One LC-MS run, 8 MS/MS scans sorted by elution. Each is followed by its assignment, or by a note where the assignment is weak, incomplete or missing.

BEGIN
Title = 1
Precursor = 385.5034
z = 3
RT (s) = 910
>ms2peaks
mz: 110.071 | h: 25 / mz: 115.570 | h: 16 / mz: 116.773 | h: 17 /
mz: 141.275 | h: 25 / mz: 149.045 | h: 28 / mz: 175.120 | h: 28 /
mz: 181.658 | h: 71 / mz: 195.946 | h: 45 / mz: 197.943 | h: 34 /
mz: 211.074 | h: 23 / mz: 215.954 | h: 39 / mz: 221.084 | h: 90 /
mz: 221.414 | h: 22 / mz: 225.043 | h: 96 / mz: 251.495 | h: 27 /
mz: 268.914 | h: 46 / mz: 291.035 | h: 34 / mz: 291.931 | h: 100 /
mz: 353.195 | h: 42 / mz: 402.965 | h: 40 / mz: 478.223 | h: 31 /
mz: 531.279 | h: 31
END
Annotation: nothing assigned
Top candidate: no peptide assigned
Precursor neutral mass: 1153.488 Da

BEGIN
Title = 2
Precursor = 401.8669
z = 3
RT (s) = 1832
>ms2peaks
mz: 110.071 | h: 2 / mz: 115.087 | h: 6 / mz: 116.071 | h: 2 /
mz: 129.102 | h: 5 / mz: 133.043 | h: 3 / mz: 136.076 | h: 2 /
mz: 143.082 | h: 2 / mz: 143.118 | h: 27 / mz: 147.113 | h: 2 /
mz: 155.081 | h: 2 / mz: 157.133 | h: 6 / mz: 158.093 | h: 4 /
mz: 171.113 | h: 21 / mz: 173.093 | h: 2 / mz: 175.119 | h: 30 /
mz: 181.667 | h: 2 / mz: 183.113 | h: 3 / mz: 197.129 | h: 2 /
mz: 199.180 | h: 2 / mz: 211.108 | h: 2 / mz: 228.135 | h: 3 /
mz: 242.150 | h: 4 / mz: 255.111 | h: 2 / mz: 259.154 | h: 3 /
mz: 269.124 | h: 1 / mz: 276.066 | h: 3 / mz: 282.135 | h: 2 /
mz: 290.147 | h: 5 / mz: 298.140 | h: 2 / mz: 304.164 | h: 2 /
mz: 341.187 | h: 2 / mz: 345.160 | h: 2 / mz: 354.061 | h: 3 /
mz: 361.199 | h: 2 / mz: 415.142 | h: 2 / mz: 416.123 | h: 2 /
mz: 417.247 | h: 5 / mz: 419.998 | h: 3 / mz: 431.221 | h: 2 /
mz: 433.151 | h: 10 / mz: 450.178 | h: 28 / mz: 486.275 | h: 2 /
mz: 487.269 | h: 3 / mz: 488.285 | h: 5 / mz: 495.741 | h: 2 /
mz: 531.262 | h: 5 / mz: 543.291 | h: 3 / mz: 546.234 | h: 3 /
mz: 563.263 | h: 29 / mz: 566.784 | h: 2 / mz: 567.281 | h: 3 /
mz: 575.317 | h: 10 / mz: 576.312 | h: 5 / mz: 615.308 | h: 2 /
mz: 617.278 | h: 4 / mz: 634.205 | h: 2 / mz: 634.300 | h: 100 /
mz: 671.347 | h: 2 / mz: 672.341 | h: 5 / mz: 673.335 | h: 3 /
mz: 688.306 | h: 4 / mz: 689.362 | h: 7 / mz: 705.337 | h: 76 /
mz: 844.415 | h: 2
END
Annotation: 175.119 y1 +R | 361.199 y2 +W | 259.154 y3(2+) +R | 431.221 y6(2+) +TQD | 495.741 y7(2+) +E | 531.262 y8(2+) +A | 566.784 y9(2+) +A | 143.082 b2 +AA | 158.093 y1-NH3 | 615.308 y4-NH3 | 844.415 y6-NH3 | 115.087 a2 | 567.281 y9(2+) M+1
Top candidate: AAAETQDRWR, strong
Matched intensity: 14%
Precursor neutral mass: 1202.579 Da
Residues the ladder does not order: T5-D7
Probable second peptide in the scan: VAALC(cam)DR, charge 2, m/z 402.71; its peaks: 171.113 b2 | 242.150 b3 | 290.147 y2 | 450.178 y3 | 563.263 y4 | 634.300 y5 | 705.337 y6

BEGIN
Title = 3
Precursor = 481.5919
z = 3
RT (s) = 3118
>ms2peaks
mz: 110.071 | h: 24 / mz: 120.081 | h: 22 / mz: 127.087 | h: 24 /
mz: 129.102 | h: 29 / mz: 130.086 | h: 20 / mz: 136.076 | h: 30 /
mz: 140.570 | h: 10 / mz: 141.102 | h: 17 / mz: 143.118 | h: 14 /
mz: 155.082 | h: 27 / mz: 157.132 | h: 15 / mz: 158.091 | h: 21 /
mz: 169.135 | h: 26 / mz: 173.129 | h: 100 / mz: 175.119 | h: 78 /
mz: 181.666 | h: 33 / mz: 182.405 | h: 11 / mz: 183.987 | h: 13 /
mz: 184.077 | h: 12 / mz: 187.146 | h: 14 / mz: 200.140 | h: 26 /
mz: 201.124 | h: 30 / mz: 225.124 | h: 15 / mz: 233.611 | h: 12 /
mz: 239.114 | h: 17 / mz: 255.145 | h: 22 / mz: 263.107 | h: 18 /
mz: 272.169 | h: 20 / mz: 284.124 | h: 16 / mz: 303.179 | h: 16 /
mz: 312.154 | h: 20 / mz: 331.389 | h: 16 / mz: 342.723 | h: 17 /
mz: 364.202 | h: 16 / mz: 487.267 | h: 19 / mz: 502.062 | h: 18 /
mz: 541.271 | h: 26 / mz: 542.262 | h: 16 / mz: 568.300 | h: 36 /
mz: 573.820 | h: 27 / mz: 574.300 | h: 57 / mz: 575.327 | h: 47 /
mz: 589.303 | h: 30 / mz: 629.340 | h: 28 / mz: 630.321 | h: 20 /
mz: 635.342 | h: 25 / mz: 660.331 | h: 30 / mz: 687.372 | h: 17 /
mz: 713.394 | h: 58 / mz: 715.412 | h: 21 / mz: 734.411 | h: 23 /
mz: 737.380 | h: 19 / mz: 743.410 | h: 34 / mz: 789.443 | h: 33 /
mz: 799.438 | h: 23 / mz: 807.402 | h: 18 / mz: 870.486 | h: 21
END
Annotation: 175.119 y1 +R | 629.340 y6 | 799.438 y8 +GL | 870.486 y9 +A | 201.124 b2 +SI | 158.091 y1-NH3 | 312.154 b3-H2O | 173.129 a2
Top candidate: SIEATAAGLGPDGKR, moderate
Precursor neutral mass: 1441.754 Da

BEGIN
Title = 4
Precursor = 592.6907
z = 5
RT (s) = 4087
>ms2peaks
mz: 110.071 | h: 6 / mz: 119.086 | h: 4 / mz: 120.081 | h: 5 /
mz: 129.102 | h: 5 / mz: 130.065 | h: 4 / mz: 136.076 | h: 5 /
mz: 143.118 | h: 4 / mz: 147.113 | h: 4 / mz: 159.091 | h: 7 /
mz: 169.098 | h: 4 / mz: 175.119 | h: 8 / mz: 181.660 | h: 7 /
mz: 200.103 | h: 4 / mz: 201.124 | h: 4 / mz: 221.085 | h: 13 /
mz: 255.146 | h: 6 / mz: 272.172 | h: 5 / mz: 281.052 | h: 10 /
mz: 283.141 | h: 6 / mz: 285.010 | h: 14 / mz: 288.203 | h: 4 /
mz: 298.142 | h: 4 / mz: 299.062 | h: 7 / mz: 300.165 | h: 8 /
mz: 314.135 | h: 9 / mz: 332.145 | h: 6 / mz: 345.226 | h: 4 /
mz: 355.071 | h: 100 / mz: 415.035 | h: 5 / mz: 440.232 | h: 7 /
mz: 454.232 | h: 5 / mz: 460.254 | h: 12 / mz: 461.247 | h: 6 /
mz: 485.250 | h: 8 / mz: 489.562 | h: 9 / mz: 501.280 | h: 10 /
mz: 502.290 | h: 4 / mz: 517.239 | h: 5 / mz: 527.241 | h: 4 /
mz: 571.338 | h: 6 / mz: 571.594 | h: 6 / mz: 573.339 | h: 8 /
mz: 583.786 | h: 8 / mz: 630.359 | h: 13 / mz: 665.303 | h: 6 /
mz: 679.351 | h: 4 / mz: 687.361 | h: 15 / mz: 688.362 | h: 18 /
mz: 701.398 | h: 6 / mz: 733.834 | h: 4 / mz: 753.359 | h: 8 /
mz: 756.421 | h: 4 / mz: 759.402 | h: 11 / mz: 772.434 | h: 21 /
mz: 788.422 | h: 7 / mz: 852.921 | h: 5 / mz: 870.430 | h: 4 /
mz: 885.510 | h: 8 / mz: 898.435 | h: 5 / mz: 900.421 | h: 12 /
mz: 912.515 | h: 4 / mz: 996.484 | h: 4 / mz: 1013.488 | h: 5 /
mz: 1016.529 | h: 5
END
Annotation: 175.119 y1 +R | 272.172 y2 +P | 501.280 y4 +TQ | 687.361 y5 +W | 485.250 y8(2+) +PGQ | 332.145 b3 +HGH | 454.232 b9(2+) | 255.146 y2-NH3 | 314.135 b3-H2O | 110.071 imm. H | 159.091 imm. W
Top candidate: HGHPPPNGLADIRDPETGEPGQWTQPR, strong
Matched intensity: 16%
Precursor neutral mass: 2958.417 Da
Residues the ladder does not order: H1-H3, P4-L9, A10-E19, P20-Q22, T24-Q25

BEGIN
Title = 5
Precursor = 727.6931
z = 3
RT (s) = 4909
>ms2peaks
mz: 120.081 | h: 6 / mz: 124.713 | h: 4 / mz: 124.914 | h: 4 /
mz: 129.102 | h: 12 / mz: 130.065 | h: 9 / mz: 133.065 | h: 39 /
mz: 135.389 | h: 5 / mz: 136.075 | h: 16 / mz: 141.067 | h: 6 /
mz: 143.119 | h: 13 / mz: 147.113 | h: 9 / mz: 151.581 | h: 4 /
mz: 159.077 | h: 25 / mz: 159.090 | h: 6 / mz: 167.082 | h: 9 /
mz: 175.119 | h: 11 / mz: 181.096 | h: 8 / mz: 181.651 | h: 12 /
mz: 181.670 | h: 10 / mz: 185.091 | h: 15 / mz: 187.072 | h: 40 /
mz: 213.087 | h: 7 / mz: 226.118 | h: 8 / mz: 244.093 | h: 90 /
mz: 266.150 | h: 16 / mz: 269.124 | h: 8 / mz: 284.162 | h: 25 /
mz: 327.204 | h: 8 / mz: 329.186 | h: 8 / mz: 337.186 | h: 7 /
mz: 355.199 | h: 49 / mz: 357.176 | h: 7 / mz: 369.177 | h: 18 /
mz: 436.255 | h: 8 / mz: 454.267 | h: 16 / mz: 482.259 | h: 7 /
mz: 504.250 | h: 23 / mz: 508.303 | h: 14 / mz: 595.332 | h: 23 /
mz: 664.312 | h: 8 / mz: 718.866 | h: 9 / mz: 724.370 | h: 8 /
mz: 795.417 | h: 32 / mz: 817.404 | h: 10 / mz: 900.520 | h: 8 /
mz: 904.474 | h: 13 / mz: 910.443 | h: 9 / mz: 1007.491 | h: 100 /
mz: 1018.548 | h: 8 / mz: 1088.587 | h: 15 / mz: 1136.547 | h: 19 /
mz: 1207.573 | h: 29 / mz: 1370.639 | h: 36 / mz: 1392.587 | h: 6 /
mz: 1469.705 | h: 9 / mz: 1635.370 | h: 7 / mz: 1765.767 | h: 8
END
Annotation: nothing assigned
Top candidate: unidentified
Precursor neutral mass: 2180.057 Da
Several fragments fit a peptide of similar m/z: DAGLPSVAVYAEPDAESPHVR, charge 3, m/z 727.36; its peaks: 175.119 y1 | 187.072 b2 | 244.093 b3 | 357.176 b4 | 595.332 y5 | 724.370 y6 | 910.443 y8 | 1007.491 y9 | 1207.573 y11 | 1370.639 y12 | 1469.705 y13

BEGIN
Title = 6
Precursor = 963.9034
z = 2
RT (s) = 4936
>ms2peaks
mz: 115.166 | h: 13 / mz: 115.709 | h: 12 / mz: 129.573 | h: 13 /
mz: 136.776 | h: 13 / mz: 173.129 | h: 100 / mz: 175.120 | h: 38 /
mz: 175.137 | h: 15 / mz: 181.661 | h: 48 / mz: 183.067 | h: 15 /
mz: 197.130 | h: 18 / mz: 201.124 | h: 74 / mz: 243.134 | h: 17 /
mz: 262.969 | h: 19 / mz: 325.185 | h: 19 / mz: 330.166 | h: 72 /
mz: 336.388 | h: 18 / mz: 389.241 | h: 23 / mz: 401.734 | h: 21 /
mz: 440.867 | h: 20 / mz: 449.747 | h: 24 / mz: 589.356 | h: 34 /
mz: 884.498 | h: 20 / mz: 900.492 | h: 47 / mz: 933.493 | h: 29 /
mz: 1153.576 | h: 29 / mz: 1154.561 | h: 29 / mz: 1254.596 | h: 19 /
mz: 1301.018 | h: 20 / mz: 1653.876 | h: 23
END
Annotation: nothing assigned
Top candidate: no reliable match
Precursor neutral mass: 1925.792 Da

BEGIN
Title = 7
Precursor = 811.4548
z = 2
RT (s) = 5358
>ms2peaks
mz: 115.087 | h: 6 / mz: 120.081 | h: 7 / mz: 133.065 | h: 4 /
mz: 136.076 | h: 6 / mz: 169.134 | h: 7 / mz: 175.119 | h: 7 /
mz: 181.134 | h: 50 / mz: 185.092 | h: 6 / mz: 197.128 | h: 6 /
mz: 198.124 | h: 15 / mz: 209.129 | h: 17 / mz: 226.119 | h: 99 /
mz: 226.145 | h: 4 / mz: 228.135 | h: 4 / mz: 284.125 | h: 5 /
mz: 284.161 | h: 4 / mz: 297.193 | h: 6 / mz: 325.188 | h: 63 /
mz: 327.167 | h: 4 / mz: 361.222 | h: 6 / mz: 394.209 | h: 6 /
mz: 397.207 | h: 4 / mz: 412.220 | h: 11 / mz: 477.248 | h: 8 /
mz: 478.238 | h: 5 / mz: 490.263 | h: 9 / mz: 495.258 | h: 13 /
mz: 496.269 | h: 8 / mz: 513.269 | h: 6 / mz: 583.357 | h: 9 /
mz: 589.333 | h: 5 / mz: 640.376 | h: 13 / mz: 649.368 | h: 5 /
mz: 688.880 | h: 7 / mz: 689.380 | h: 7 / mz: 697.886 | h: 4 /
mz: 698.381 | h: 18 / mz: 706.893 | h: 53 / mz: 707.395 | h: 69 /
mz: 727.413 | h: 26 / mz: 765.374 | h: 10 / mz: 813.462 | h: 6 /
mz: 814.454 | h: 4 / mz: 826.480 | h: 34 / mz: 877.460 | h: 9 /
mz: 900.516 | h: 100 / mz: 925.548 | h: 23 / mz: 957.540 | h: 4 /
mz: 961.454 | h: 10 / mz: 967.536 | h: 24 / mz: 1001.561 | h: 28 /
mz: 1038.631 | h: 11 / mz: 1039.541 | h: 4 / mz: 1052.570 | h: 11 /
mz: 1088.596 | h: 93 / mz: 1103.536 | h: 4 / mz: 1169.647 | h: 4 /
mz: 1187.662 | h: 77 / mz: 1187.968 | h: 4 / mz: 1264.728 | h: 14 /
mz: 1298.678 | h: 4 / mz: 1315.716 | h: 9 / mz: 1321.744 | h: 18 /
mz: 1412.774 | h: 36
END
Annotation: nothing assigned
Top candidate: not identified
Precursor neutral mass: 1620.895 Da
Several fragments fit a peptide of similar m/z: TTVGPELVVSGPPLTR, charge 2, m/z 811.96; its peaks: 175.119 y1 | 583.357 y5 | 640.376 y6 | 727.413 y7 | 826.480 y8 | 925.548 y9 | 1038.631 y10 | 1264.728 y12 | 1321.744 y13

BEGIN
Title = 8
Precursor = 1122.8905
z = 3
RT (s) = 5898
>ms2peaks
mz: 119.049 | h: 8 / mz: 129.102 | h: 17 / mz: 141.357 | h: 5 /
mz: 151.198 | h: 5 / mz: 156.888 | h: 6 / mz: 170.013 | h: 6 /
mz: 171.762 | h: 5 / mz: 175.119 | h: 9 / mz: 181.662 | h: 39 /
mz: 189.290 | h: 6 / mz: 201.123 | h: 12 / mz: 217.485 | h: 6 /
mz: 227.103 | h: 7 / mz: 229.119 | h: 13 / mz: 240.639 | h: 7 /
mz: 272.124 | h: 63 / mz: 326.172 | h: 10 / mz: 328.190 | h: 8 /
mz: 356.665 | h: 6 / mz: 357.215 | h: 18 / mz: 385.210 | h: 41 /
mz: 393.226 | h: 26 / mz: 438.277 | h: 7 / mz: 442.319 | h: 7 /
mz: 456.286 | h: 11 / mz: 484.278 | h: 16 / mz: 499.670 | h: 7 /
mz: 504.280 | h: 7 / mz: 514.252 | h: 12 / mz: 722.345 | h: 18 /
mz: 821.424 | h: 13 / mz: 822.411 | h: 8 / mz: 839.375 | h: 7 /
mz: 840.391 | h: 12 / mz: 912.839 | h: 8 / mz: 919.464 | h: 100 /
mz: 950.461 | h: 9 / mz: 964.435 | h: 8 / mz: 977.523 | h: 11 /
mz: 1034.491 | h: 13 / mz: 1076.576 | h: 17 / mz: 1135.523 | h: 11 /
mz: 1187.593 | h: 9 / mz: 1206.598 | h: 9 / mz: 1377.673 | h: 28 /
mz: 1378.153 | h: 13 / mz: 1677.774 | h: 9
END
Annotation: nothing assigned
Top candidate: none found
Precursor neutral mass: 3365.650 Da

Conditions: The sample under study is from Mycobacterium tuberculosis H37Rv. Enzymatic digestion was performed using trypsin. Instrument used: Orbitrap Eclipse.